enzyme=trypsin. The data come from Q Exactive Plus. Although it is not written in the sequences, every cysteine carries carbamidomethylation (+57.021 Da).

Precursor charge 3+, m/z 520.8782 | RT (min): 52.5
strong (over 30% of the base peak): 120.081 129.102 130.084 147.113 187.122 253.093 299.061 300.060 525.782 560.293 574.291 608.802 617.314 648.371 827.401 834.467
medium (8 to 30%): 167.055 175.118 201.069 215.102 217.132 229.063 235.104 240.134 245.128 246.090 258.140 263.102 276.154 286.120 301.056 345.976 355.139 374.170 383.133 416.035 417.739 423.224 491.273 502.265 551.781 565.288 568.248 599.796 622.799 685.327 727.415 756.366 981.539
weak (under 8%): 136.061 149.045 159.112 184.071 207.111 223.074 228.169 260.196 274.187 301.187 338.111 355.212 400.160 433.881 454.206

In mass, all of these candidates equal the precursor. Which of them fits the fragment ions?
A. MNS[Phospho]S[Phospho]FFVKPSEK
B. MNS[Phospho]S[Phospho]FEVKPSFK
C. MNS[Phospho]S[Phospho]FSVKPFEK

C

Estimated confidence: high
Fragment assignments: 120.081 imm(F) | 129.102 y1-H2O | 130.084 y1-NH3 | 147.113 y1 | 229.063 b2-NH3 | 246.090 b2 | 276.154 y2 | 374.170 internal PFE | 417.739 y7(2+) | 423.224 y3 | 491.273 y8(2+) | 502.265 y4-H2O | 525.782 y9-H3PO4(2+) | 648.371 y5 | 834.467 y7 | 981.539 y8